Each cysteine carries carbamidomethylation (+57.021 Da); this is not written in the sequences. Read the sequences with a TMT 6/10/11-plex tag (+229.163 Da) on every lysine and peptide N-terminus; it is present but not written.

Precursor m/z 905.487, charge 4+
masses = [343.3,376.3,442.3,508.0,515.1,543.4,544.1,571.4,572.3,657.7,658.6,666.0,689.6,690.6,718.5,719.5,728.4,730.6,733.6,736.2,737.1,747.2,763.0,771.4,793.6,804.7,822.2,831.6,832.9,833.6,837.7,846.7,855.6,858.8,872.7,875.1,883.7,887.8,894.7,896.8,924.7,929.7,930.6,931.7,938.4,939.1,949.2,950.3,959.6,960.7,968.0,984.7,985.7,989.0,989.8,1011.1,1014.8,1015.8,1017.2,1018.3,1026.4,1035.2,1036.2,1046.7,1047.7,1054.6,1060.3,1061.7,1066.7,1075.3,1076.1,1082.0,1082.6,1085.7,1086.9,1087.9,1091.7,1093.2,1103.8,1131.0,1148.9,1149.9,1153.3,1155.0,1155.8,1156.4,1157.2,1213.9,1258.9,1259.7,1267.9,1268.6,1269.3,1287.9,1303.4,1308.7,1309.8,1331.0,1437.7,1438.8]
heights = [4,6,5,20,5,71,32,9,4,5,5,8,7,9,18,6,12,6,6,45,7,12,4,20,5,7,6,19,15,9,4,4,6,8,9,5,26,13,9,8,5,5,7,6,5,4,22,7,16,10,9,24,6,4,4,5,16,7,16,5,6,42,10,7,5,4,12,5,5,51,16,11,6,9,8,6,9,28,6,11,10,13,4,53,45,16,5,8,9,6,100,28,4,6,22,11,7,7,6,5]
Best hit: IVEFLQSFDEITAMTGDGVNDAPALKK + a sodium ion in place of a proton (+21.982 Da) (site open)
Match confidence: probable
Other contenders: none found
Protein: Sarcoplasmic/endoplasmic reticulum calcium ATPase 2 (ATP2A2, P16615)
Residues: 686-712
Taxon: Homo sapiens
Peak identities:
376.3,y1
733.6,y2
846.7,y3
1014.8,y5
508.0,y5++
1085.7,y6
736.2,y10++
883.7,y13++
949.2,y14++
984.7,y15++
1035.2,y16++
1091.7,y17++
728.4,y17+++
1156.4,y18++
771.4,y18+++
1213.9,y19++
858.8,y20+++
1331.0,y21++
887.8,y21+++
968.0,y23+++
1017.2,y24+++
1060.3,y25+++
1093.2,y26+++
343.3,b1
442.3,b2
571.4,b3
718.5,b4
831.6,b5
959.6,b6
1046.7,b7
1308.7,b9
1437.7,b10
1075.3,b17++
1103.8,b18++
1153.3,b19++
1267.9,b21++
1303.4,b22++
1258.9,b21-H2O++
543.4,a3
690.6,y16+++ or a4
572.3,b3 13C
719.5,b4 13C
960.7,b6 13C
1015.8,y5 13C
1047.7,b7 13C
1309.8,b9 13C
1438.8,b10 13C

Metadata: Sample origin: Homo sapiens. Digestion protease: trypsin. Fragmentation was carried out by CID, with Orbitrap Fusion Lumos as the instrument. Fragment masses are of low resolution, good to about 0.5 m/z.